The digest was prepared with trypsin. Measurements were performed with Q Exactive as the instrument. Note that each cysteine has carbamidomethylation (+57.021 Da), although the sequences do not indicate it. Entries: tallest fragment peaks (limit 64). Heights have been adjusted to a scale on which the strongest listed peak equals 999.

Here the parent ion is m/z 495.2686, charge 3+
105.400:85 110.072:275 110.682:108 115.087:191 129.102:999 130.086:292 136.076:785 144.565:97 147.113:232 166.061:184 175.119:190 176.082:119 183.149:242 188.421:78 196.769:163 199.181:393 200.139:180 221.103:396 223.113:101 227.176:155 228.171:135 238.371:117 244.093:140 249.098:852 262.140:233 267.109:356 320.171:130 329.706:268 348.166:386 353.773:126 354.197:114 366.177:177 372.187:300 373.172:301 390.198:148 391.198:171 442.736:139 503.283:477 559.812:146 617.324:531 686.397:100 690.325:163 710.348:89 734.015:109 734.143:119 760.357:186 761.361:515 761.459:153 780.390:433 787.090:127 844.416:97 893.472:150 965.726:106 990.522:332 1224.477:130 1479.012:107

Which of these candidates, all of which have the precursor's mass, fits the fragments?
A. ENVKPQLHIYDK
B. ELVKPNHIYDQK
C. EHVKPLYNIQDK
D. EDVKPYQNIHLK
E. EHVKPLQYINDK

It's C: EHVKPLYNIQDK. b and y ions with a match: 3 for A, 2 for B, 11 for C, 1 for D and 8 for E.

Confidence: firm
Peaks accounted for: 110.072 [imm. H] | 129.102 [y1-H2O] | 130.086 [y1-NH3] | 136.076 [imm. Y] | 147.113 [y1] | 228.171 [internal VK] | 244.093 [internal QD] | 249.098 [b2-H2O] | 262.140 [y2] | 267.109 [b2] | 348.166 [b3-H2O] | 366.177 [b3] | 372.187 [y3-H2O] | 373.172 [y3-NH3] | 390.198 [y3] | 391.198 [internal LYN] | 503.283 [y4] | 559.812 [y9++] | 617.324 [y5] | 686.397 [b6-H2O] | 780.390 [y6] | 893.472 [y7] | 990.522 [y8]